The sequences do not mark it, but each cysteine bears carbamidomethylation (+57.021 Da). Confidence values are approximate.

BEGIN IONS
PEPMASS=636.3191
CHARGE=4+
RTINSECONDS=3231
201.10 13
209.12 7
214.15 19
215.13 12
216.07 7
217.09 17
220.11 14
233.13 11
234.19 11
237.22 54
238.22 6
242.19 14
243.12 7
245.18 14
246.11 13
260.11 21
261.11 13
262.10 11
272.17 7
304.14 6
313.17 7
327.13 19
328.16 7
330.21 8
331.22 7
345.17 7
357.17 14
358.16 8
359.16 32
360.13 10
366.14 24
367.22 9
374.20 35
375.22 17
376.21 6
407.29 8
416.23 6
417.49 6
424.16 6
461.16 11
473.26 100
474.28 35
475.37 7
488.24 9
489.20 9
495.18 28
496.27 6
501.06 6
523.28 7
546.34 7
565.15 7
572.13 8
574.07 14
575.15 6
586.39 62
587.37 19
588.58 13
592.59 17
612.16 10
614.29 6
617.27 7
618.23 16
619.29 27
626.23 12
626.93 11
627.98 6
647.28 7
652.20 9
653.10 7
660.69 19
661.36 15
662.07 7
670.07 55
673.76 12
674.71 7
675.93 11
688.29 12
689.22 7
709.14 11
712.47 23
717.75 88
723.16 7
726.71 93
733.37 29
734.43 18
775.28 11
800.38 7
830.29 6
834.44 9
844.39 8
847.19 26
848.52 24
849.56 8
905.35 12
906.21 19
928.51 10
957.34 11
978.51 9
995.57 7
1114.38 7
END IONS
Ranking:
#1 VHEEPMNYNHSLPFNFIVNLK (confidence 0.99)
Precursor error: -0.1 ppm
Explained intensity: 45%
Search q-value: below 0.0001
Taxon: Bacillus subtilis
Measured neutral mass: 2541.247 Da
Order taken from the database: V1-E3, P5-M6, N7-N9, L20-K21
Peak labels: y2 260.11 | y3 374.20 | y4 473.26 | y5 586.39 | y6 733.37 | y9^2 546.34 | b3 366.14 | b4 495.18 | b6 723.16 | b9 1114.38 | b10^2 626.23 | b11^2 670.07 | b13^2 775.28 | b14^2 848.52 | b15^2 905.35 | y2-18 242.19 | y3-17 357.17 | b11-18^2 660.69 | a2 209.12 | b2 or y4^2 237.22 | b12^2 or y18^3 726.71 | b3+i 367.22 | y4+i 474.28 | b4+i 496.27 | y5+i 587.37 | y6+i 734.43

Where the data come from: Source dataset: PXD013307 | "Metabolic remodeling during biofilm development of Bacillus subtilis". In terms of species, the sample is from Bacillus subtilis subsp. subtilis NCIB 3610 = ATCC 6051 = DSM 10. The sample: strain: NCIB 3610; material: pellicle biofilm cells; time: 32 h. The sample was digested using trypsin. Spectra were acquired by HCD fragmentation. Fragment tolerance: 0.5 m/z.